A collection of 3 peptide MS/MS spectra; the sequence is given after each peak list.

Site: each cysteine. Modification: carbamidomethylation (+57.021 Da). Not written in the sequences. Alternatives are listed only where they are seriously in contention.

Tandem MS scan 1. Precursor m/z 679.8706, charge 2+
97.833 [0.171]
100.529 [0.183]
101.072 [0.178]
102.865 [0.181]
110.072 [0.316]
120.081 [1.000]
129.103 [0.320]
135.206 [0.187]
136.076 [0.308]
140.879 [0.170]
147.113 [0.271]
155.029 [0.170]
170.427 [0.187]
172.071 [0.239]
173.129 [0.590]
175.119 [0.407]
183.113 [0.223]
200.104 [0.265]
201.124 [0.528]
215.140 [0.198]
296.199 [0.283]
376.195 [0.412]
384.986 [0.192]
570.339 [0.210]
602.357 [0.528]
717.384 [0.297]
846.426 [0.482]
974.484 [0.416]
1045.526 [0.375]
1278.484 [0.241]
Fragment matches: 175.119 [y1+], 376.195 [y3+], 602.357 [y5+], 717.384 [y6+], 846.426 [y7+], 974.484 [y8+], 1045.526 [y9+], 201.124 [b2+], 183.113 [b2-H2O+], 296.199 [b3-H2O+], 173.129 [a2+], 200.104 [internal AQ], 101.072 [imm(Q)]
Peptide matches:
1. LSLAQEDLISNR (99%)
Matched intensity: 52%
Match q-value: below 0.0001
Protein's organism: Homo sapiens

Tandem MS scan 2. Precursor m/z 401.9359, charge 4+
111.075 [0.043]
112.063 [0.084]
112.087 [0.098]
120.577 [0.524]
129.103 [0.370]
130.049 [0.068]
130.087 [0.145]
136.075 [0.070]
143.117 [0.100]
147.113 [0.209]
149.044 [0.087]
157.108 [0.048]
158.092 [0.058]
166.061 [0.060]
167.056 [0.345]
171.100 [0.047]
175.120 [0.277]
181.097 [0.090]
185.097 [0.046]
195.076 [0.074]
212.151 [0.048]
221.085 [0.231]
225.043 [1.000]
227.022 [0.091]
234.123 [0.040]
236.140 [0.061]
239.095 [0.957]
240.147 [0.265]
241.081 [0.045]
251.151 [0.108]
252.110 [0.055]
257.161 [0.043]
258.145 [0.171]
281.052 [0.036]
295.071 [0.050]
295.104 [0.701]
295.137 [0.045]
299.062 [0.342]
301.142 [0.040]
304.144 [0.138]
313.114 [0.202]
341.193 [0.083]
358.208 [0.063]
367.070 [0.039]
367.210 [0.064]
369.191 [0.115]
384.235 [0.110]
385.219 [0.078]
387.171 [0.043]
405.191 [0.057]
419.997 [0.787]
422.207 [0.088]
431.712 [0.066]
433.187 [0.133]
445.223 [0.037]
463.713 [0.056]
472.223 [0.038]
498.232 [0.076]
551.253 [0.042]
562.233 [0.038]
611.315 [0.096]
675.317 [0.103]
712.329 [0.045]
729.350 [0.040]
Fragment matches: 147.113 [y1+], 422.207 [y3+], 551.253 [y4+], 304.144 [b2+], 433.187 [b3+], 562.233 [b4+], 675.317 [b5+], 463.713 [b7++], 129.103 [y1-H2O+], 130.087 [y1-NH3+], 257.161 [y2-H2O+], 258.145 [y2-NH3+], 358.208 [y3-CH4SO+], 729.350 [y6-CH4SO+], 240.147 [b2-CH4SO+], 369.191 [b3-CH4SO+], 498.232 [b4-CH4SO+], 611.315 [b5-CH4SO+], 405.191 [a3+], 112.087 [imm(R-NH3)]
Peptide matches:
1. RM[+15.9949]EELHNQEM[+15.9949]QK (90%)
Matched intensity: 24%
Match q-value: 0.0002
Protein's organism: Homo sapiens

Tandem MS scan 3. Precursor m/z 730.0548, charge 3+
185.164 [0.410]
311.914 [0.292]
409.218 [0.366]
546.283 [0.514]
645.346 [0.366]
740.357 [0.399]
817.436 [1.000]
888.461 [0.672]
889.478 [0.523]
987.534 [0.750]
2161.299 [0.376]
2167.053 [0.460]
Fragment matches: 409.218 [y3+], 546.283 [y4+], 645.346 [y5+], 817.436 [y7+], 888.461 [y8+], 987.534 [y9+]
Peptide matches:
1. TAPATM[+15.9949]STPTILVATAVHAYR (90%)
Matched intensity: 60%
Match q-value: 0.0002
Protein's organism: Homo sapiens

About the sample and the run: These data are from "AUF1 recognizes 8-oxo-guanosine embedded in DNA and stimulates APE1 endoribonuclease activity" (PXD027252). Sample organism: Homo sapiens. The study sought proteins that specifically recognise 8-oxo-guanosine ribonucleotides embedded in DNA, using biotinylated double-stranded oligonucleotide baits in pull-down assays followed by LC-MS/MS. Baits carried an unmodified ribo-G, an 8-oxo-riboG, or a ribose abasic-site analogue (rF) opposite dC, each under two IP conditions (300 and 400). Enzyme used for proteolysis: trypsin. Measured on Q Exactive (HCD).